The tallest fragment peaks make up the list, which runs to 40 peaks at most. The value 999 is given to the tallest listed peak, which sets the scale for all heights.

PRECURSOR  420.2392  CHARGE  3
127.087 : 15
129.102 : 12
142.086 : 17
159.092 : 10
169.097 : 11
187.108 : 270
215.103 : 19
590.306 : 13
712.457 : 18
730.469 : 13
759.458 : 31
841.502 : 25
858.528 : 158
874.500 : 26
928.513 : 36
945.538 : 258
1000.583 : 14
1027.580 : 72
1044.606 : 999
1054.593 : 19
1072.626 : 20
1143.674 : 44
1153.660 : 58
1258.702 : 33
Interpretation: DVVAKRTRQW - 0.99
Modifications: none
Formula: C55H91N19O15
Calculated mass: 1257.6942 Da
Precursor error: +1.2 ppm
Explained intensity: 81%
Bond coverage: 5 of 9
Protein match: UAP56-interacting factor (FYTTD1, Q96QD9)
Protein's organism: Homo sapiens
Precursor neutral mass: 1257.696 Da
Peak identities:
ion	m/z
y4	590.306
y6	874.500
y7	945.538
y8	1044.606
y9	1143.674
b2	215.103
y7-NH3	928.513
y8-NH3	1027.580
a2	187.108
prec	1258.702
immonium W	159.092

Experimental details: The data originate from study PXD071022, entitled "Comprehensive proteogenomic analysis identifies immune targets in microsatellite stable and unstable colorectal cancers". Biological source: Homo sapiens. Sample conditions: material: primary tumor tissue (large intestine); clinical group: colorectal adenocarcinoma; extract: HLA class I peptides (W6/32 immunoprecipitation). Take into account that no protease digestion was applied to these peptides. The instrument used was Orbitrap Ascend.